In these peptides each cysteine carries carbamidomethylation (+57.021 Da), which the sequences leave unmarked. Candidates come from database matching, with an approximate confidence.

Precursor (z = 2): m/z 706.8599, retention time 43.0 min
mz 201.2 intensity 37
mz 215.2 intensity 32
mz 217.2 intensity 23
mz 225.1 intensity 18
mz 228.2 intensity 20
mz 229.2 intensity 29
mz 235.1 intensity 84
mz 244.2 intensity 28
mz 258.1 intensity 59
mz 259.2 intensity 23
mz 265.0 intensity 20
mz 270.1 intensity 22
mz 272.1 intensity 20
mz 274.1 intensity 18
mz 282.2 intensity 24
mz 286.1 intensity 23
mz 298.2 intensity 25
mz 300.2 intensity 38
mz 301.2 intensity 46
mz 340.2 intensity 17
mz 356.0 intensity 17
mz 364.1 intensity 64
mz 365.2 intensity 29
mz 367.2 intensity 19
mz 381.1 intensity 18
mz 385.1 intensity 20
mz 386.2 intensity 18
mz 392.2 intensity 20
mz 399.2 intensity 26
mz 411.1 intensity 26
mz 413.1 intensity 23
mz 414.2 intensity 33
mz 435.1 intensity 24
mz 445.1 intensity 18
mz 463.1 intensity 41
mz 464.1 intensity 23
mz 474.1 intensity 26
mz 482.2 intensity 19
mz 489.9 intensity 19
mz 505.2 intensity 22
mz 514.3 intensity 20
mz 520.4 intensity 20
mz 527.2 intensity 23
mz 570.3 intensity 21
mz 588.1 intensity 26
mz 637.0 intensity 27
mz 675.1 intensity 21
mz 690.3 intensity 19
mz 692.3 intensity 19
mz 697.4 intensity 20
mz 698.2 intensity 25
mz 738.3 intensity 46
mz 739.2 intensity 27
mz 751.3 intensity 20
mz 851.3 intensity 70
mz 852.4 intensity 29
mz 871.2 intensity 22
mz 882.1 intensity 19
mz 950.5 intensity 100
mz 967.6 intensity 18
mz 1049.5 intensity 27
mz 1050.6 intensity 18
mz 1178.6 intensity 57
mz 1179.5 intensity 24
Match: SM[+15.9949]EVVLTYALDR
ID confidence: firm, 99%
Chemical formula: C61H101N15O21S
Monoisotopic mass: 1411.7017 Da
Bond coverage: 7 of 11
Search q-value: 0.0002
Protein: Thioredoxin-like protein SkfH (skfH, O31430)
Residues: 75-86
Marked peaks:
mz 201.2 intensity 37 = unknown
mz 215.2 intensity 32 = unknown
mz 217.2 intensity 23 = unknown
mz 225.1 intensity 18 = unknown
mz 228.2 intensity 20 = unknown
mz 229.2 intensity 29 = unknown
mz 235.1 intensity 84 = b2
mz 244.2 intensity 28 = unknown
mz 258.1 intensity 59 = unknown
mz 259.2 intensity 23 = unknown
mz 265.0 intensity 20 = unknown
mz 270.1 intensity 22 = unknown
mz 272.1 intensity 20 = y2-18
mz 274.1 intensity 18 = unknown
mz 282.2 intensity 24 = unknown
mz 286.1 intensity 23 = unknown
mz 298.2 intensity 25 = unknown
mz 300.2 intensity 38 = unknown
mz 301.2 intensity 46 = unknown
mz 340.2 intensity 17 = unknown
mz 356.0 intensity 17 = unknown
mz 364.1 intensity 64 = b3
mz 365.2 intensity 29 = unknown
mz 367.2 intensity 19 = unknown
mz 381.1 intensity 18 = unknown
mz 385.1 intensity 20 = y3-18
mz 386.2 intensity 18 = unknown
mz 392.2 intensity 20 = unknown
mz 399.2 intensity 26 = unknown
mz 411.1 intensity 26 = unknown
mz 413.1 intensity 23 = unknown
mz 414.2 intensity 33 = unknown
mz 435.1 intensity 24 = a4
mz 445.1 intensity 18 = b4-18
mz 463.1 intensity 41 = b4
mz 464.1 intensity 23 = unknown
mz 474.1 intensity 26 = y4
mz 482.2 intensity 19 = unknown
mz 489.9 intensity 19 = unknown
mz 505.2 intensity 22 = unknown
mz 514.3 intensity 20 = unknown
mz 520.4 intensity 20 = unknown
mz 527.2 intensity 23 = unknown
mz 570.3 intensity 21 = unknown
mz 588.1 intensity 26 = unknown
mz 637.0 intensity 27 = y5
mz 675.1 intensity 21 = unknown
mz 690.3 intensity 19 = unknown
mz 692.3 intensity 19 = unknown
mz 697.4 intensity 20 = unknown
mz 698.2 intensity 25 = unknown
mz 738.3 intensity 46 = y6
mz 739.2 intensity 27 = y6 13C
mz 751.3 intensity 20 = unknown
mz 851.3 intensity 70 = y7
mz 852.4 intensity 29 = y7 13C
mz 871.2 intensity 22 = unknown
mz 882.1 intensity 19 = unknown
mz 950.5 intensity 100 = y8
mz 967.6 intensity 18 = unknown
mz 1049.5 intensity 27 = y9
mz 1050.6 intensity 18 = y9 13C
mz 1178.6 intensity 57 = y10
mz 1179.5 intensity 24 = y10 13C

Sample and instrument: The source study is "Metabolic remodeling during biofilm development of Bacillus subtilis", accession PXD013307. The material is from Bacillus subtilis subsp. subtilis NCIB 3610 = ATCC 6051 = DSM 10. Conditions of this sample: strain: NCIB 3610; material: pellicle biofilm cells; time: 32 h. The sample was digested using trypsin. Note that fragmentation was by HCD. Fragments were measured at unit resolution, so match them within 0.5 m/z.